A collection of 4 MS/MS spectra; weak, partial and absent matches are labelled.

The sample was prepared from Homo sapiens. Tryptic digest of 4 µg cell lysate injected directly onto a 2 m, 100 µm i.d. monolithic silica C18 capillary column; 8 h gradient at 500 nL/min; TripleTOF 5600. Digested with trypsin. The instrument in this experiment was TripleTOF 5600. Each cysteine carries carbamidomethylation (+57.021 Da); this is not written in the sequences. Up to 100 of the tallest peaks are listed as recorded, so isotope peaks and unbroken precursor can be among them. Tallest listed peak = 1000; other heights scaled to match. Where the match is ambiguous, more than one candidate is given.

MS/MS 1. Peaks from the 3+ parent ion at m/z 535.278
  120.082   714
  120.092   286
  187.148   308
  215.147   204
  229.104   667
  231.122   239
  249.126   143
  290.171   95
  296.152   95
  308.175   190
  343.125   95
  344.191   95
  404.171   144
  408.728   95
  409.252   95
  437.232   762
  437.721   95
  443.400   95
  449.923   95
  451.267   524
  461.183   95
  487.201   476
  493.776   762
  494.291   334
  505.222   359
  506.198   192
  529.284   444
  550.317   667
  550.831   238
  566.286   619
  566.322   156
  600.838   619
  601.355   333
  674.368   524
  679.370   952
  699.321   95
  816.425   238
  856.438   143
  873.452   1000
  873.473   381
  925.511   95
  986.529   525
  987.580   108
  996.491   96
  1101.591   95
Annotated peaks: 873.452 y7; 437.232 y7^2; 986.529 y8; 493.776 y8^2; 550.317 y9^2; 505.222 b4; 856.438 y7-NH3; 487.201 b4-H2O; 529.284 parent-H2O^3
Likeliest peptide: EHTHLLQSNQQLR (likely)
Neutral mass: 1602.812 Da

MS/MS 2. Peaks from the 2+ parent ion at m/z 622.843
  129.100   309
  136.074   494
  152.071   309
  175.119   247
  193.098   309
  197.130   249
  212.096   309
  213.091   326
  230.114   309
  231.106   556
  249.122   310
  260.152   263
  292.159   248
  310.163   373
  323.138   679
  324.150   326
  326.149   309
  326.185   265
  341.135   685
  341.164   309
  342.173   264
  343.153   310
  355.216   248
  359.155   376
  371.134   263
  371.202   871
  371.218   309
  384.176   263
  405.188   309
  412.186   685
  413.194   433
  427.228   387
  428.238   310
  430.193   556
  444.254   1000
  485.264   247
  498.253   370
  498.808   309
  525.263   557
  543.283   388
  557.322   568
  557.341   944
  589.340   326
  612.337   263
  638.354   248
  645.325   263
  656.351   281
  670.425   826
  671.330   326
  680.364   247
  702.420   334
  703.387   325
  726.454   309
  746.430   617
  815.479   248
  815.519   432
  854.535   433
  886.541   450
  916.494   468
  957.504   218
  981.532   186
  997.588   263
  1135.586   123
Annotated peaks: 702.420 y6; 815.519 y7; 886.541 y8; 359.155 b4; 430.193 b5; 543.283 b6; 671.330 b7; 557.341 y5-NH3; 412.186 b5-H2O; 525.263 b6-H2O; 230.114 int. ASA
Likeliest peptide: EASAALQVRATK (very likely)
PTMs: none
Calculated mass: 1243.6884 Da
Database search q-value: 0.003
Neutral mass: 1243.671 Da

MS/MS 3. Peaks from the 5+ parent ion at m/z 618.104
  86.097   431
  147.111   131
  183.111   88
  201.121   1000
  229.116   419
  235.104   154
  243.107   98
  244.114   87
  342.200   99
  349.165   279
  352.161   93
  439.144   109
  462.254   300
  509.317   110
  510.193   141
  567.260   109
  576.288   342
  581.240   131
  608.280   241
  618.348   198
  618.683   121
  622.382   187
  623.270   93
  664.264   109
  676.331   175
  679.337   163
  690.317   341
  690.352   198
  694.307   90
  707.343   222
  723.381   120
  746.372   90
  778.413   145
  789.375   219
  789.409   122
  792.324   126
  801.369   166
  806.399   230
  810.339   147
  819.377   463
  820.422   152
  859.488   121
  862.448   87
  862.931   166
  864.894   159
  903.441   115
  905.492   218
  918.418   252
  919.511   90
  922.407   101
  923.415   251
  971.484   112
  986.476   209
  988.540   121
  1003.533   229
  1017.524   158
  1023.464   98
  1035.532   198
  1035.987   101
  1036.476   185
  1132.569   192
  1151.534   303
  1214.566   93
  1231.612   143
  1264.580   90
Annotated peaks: 147.111 y1; 349.165 y3; 462.254 y4; 576.288 y5; 690.352 y6; 819.377 y7; 1017.524 y9; 1231.612 y11; 862.448 y15^2; 229.116 b2; 342.200 b3; 922.407 b9; 1023.464 b10; 1151.534 b11; 1035.532 b19^2; 801.369 y7-H2O; 1214.566 y11-NH3; 676.331 y12-NH3^2; 903.441 y16-NH3^2; 567.260 b11-H2O^2; 201.121 a2; 243.107 int. NQ; 352.161 int. HDV; 86.097 imm L/I
Likeliest peptide: DLIDEGHAATQLVNQLHDVVVENNLSDK (very likely)
PTMs: none
Calculated mass: 3085.5316 Da
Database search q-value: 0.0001
Neutral mass: 3085.484 Da

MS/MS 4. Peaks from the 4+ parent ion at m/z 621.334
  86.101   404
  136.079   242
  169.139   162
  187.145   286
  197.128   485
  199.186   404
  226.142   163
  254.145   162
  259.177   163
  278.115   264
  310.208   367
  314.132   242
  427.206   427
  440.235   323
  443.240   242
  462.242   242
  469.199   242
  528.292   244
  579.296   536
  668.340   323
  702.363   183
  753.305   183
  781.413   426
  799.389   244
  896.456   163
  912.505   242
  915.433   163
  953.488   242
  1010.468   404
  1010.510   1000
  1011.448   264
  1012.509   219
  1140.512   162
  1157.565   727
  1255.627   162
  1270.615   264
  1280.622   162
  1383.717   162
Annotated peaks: 440.235 y3; 668.340 y5; 896.456 y7; 953.488 y8; 1010.510 y9; 1157.565 y10; 579.296 y10^2; 1383.717 y12; 912.505 y16^2; 781.413 y14-H2O^2; 314.132 b3-H2O
Likeliest peptide: ETTLITPFPVLLFGGDIEVQHR (very likely)
PTMs: none
Calculated mass: 2481.3268 Da
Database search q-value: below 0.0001
Neutral mass: 2481.307 Da